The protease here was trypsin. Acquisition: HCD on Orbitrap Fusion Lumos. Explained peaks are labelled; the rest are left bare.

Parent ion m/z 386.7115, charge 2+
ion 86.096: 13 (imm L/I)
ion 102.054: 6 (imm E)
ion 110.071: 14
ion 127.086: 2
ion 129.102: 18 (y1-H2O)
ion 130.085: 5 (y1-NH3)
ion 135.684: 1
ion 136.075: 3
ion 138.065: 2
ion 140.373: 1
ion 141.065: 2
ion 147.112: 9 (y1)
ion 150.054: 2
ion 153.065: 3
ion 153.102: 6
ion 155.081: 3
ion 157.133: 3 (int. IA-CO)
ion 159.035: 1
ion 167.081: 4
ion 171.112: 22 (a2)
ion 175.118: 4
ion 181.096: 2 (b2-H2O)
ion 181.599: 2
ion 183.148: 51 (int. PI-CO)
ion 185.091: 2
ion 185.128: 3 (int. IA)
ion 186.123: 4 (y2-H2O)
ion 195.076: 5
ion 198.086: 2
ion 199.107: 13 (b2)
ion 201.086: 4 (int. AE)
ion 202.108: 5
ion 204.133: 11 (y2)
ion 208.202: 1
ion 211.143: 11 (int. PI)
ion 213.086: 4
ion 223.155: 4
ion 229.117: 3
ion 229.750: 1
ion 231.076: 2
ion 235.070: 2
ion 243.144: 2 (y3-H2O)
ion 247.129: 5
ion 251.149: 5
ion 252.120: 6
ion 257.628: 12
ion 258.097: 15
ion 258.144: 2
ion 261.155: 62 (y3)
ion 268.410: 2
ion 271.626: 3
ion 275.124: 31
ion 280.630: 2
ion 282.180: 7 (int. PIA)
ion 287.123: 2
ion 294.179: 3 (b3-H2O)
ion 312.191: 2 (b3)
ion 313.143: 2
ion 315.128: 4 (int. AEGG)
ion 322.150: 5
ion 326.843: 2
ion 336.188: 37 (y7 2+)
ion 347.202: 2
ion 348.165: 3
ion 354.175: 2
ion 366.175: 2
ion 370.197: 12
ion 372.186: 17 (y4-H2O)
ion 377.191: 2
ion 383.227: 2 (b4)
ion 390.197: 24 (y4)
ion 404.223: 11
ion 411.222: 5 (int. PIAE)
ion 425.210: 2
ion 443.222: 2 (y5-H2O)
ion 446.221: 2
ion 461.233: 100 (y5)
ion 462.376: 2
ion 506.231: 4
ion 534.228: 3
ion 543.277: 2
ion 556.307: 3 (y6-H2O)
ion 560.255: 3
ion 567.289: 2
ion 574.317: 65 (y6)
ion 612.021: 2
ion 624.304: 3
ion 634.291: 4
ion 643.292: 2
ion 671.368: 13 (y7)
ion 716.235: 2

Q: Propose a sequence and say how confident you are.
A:
  TPIAEGGK [99%]

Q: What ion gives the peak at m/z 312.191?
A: The ion observed at m/z 312.191 is b3. It represents the first 3 residues (TPI), charge 1+.